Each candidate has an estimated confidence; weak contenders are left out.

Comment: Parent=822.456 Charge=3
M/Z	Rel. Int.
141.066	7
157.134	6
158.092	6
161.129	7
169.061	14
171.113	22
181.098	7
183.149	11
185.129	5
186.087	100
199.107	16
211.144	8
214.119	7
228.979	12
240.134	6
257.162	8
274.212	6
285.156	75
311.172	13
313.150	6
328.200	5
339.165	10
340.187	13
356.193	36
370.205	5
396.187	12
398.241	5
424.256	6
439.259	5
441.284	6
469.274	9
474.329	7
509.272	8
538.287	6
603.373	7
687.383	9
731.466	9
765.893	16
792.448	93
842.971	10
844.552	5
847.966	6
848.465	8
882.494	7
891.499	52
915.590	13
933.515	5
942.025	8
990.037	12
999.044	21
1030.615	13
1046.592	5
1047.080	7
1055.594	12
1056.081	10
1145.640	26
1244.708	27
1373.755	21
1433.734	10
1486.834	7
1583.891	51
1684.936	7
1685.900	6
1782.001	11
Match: unknown
Neutral mass: 2464.346 Da

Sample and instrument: Sample conditions: organism: Metallosphaera javensis; material: whole cells; treatment: none (host monoculture). Proteins were subjected to digestion with trypsin. Fragmentation: HCD; instrument: Orbitrap Exploris 480.